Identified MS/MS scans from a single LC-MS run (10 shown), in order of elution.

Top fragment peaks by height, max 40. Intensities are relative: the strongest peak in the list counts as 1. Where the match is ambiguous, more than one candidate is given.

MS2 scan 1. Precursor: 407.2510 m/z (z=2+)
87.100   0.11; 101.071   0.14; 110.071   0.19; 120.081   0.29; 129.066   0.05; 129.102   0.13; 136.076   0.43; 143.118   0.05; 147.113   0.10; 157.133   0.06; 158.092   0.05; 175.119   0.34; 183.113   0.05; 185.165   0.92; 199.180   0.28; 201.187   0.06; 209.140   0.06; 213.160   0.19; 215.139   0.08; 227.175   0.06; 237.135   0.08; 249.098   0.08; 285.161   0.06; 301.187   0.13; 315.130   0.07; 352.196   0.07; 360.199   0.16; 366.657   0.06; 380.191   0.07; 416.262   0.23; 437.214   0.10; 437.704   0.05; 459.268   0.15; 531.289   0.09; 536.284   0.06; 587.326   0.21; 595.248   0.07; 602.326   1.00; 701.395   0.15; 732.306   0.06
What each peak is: {"y1 +R": 175.119, "y4 +GGA": 360.199, "y5 +V": 459.268, "y6 +Q": 587.326, "b2 +LL": 227.175, "y1-17": 158.092, "a2": 199.180, "Q immonium": 101.071}
Rank 1: LLQVGGAR (0.99)
Probable co-eluting peptide: LVADQIR (2+), giving b2 213.160, y3 416.262, y4 531.289, y5 602.326, y6 701.395

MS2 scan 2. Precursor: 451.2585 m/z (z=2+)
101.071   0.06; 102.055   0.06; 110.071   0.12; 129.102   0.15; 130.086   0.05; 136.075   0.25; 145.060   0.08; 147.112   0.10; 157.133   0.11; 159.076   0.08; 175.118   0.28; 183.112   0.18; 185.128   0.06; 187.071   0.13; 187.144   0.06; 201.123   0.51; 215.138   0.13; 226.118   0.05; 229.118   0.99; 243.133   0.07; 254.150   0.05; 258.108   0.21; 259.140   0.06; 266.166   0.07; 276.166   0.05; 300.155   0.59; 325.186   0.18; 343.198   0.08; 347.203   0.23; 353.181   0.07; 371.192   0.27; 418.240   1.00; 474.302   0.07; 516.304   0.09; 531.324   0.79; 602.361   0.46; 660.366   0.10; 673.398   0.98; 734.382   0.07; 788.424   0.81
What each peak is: {"y1 +R": 175.118, "y2 +T": 276.166, "y3 +A": 347.203, "y4 +A": 418.240, "y5 +I": 531.324, "y5^2": 266.166, "y6 +A": 602.361, "y7 +A": 673.398, "y8 +D": 788.424, "b2 +ID": 229.118, "b3 +A": 300.155, "b4 +A": 371.192, "y2-17": 259.140, "b4-18": 353.181, "a2": 201.123, "a4": 343.198, "internal AI-28": 157.133, "internal DA-28": 159.076, "internal AI": 185.128, "internal DA": 187.071, "internal DAA": 258.108}
Rank 1: IDAAIAATR (0.99)

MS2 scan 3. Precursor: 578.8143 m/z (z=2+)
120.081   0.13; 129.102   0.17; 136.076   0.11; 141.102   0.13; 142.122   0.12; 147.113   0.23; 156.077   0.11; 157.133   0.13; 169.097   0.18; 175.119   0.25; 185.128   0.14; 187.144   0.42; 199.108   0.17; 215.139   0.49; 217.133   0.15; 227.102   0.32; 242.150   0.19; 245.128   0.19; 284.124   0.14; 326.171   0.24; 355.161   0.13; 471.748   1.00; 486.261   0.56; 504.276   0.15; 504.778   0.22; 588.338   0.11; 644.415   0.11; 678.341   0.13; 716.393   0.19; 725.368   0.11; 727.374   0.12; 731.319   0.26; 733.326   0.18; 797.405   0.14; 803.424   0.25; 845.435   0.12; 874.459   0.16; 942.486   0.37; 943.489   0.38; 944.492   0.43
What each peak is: {"y1 +K": 147.113, "y5": 588.338, "y6 +Q": 716.393, "y7 +E": 845.435, "y8 +P": 942.486, "y8^2": 471.748, "b2 +LT": 215.139, "y1-18": 129.102, "a2": 187.144, "internal PEQ": 355.161, "y8 M+1": 943.489, "y8 M+2": 944.492}
Rank 1: LTPEQAEQIK (0.99)

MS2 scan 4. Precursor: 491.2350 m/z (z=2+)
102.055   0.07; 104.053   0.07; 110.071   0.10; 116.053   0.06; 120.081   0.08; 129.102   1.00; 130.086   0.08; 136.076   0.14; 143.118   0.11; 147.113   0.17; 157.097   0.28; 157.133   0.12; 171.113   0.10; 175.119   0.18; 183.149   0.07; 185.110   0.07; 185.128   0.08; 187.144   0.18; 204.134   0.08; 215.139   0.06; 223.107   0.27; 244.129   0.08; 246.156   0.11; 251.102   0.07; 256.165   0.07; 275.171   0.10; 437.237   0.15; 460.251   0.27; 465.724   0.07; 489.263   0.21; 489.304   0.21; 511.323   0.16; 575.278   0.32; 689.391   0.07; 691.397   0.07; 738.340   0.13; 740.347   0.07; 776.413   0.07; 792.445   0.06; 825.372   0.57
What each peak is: {"y1 +R": 175.119, "y4 +GLD": 460.251, "y5 +D": 575.278, "y6 +Y": 738.340, "y7 +S": 825.372, "b2 +GV": 157.097, "b3 +S": 244.129, "a2": 129.102, "internal GL-28": 143.118, "internal GL": 171.113, "internal SY-28": 223.107, "internal SY": 251.102, "Y immonium": 136.076}
Rank 1: GVSYDGLDR (0.99)

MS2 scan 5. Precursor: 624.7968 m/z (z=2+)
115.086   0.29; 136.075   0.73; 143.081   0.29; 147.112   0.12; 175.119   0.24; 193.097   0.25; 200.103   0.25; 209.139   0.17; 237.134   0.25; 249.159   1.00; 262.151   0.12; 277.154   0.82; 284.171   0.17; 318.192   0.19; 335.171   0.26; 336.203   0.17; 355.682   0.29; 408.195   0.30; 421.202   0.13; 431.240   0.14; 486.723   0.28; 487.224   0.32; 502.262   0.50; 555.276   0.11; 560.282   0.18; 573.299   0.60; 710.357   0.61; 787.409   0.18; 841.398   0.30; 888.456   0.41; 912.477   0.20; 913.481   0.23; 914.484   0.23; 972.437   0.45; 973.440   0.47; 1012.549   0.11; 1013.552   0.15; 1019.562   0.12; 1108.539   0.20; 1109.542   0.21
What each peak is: {"y1 +R": 175.119, "y4 +PTE": 502.262, "y5 +A": 573.299, "y6 +H": 710.357, "y6^2": 355.682, "y7 +M": 841.398, "y7^2": 421.202, "y8 +M": 972.437, "y8^2": 486.723, "b2 +YI": 277.154, "b3 +M": 408.195, "a2": 249.159, "Y immonium": 136.075, "y8^2 M+1": 487.224, "y8 M+1": 973.440}
Rank 1: YIMMHAPTER (0.99)

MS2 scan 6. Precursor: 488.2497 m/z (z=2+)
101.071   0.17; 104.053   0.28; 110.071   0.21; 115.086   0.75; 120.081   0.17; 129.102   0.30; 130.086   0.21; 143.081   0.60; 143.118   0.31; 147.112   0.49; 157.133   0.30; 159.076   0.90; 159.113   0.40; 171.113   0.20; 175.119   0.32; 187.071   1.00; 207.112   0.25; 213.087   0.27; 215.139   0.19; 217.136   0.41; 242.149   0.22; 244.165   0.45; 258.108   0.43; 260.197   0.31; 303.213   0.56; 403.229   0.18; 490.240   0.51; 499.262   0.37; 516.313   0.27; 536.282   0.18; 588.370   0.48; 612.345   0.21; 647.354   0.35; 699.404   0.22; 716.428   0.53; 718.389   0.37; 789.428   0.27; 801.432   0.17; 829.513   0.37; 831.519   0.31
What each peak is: {"y1 +K": 147.112, "y4 +NAA": 403.229, "y5 +I": 516.313, "y6 +M": 647.354, "y7 +A": 718.389, "y8 +A": 789.428, "b2 +DA": 187.071, "b3 +A": 258.108, "y1-18": 129.102, "y1-17": 130.086, "a2": 159.076, "M immonium": 104.053}
Rank 1: DAAAMINAAK (0.99)

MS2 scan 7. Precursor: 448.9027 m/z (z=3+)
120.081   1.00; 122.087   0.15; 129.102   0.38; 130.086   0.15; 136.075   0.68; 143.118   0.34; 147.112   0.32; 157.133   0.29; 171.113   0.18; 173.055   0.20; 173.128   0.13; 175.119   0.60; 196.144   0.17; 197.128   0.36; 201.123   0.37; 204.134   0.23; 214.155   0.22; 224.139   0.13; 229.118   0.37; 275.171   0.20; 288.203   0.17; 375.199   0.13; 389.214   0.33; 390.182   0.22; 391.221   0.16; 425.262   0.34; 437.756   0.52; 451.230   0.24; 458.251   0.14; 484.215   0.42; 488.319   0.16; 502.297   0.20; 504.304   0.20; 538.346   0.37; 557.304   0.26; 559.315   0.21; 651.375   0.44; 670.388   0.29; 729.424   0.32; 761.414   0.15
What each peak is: {"y1 +R": 175.119, "y2 +L": 288.203, "y3 +H": 425.262, "y4 +L": 538.346, "b4": 484.215}
Rank 1: RPDDWHLHLR (0.99)

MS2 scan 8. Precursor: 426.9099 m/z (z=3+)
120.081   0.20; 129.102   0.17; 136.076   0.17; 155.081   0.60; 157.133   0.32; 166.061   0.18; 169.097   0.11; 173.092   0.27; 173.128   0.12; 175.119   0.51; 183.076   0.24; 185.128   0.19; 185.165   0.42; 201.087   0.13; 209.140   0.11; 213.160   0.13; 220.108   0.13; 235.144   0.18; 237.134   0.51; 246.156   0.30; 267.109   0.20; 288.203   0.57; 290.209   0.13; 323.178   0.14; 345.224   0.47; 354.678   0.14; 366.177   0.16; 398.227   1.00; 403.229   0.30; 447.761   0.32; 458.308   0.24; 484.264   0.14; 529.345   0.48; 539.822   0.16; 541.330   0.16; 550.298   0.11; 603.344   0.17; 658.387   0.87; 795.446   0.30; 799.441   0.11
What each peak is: {"y1 +R": 175.119, "y2 +A": 246.156, "y3 +V": 345.224, "y4 +L": 458.308, "y5 +A": 529.345, "y6 +E": 658.387, "y7 +H": 795.446, "y7^2": 398.227, "y8^2 +V": 447.761, "y10^2 +AL": 539.822, "b2 +EA": 201.087, "b2-18": 183.076, "a2": 173.092, "internal AL-28": 157.133, "internal AL": 185.128, "internal LV-28": 185.165, "internal VH-28": 209.140, "internal LV": 213.160, "internal VH": 237.134, "internal HE": 267.109, "internal VHE": 366.177}
Rank 1: EAALVHEALVAR (0.99)

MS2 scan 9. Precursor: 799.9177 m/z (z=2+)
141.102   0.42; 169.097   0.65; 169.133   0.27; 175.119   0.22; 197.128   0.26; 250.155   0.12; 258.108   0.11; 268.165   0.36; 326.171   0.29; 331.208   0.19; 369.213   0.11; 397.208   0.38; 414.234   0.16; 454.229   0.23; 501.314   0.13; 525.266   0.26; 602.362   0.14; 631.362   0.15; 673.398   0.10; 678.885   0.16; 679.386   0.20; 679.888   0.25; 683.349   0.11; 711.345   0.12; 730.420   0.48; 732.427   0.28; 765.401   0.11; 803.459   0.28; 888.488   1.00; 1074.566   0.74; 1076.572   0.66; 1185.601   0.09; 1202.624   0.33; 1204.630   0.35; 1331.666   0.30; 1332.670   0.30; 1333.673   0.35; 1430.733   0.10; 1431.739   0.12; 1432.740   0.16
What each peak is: {"y1 +R": 175.119, "y3 +GV": 331.208, "y5 +GL": 501.314, "y6 +T": 602.362, "y7 +A": 673.398, "y8 +G": 730.420, "y10 +SA": 888.488, "y11 +W": 1074.566, "y12 +Q": 1202.624, "y13 +E": 1331.666, "y14 +V": 1430.733, "b2 +AP": 169.097, "b3 +V": 268.165, "b4 +E": 397.208, "b5 +Q": 525.266, "b6 +W": 711.345, "y12-17": 1185.601, "b3-18": 250.155, "a2": 141.102, "a4": 369.213, "a6": 683.349, "internal PV-28": 169.133, "internal PV": 197.128, "internal EQ": 258.108, "internal PVE": 326.171, "internal PVEQ": 454.229, "y13 M+1": 1332.670, "y13 M+2": 1333.673, "y14 M+1": 1431.739, "y14 M+2": 1432.740}
Rank 1: APVEQWSAGATGLGVR (0.99)

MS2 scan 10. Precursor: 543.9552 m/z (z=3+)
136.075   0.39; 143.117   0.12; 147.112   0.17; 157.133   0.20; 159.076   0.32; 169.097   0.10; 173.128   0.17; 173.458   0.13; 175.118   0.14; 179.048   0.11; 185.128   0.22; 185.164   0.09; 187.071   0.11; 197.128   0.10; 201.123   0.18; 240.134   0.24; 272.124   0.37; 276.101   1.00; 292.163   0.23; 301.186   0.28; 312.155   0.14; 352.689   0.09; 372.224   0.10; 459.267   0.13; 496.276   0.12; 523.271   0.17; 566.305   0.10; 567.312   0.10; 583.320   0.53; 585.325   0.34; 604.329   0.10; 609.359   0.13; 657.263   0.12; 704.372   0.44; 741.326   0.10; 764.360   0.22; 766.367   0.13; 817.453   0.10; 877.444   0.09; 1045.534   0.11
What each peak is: {"y1 +K": 147.112, "y6": 604.329, "y7 +C(cam)": 764.360, "y8 +L": 877.444, "y10 +PA": 1045.534, "y10^2": 523.271, "b2 +GT": 159.076, "b6": 585.325, "y4-17^2": 201.123, "b3-18": 240.134, "b6-18": 567.312}
Rank 1: GTVVDIPALC(cam)DALASK (0.90)

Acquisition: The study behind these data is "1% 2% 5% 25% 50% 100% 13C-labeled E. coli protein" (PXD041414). Sample origin: Escherichia coli. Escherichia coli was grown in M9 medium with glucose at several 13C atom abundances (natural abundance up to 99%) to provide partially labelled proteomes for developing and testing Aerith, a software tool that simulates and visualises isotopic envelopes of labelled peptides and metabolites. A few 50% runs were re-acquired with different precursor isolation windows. Sample details: material: cells; medium: M9 minimal medium with glucose; extract: TCA-acetone protein extract, FASP tryptic digest; treatment: 13C-glucose labelling; dose: 5% 13C atom abundance. The digestion used trypsin. Note that the data were acquired on Orbitrap Fusion with HCD fragmentation.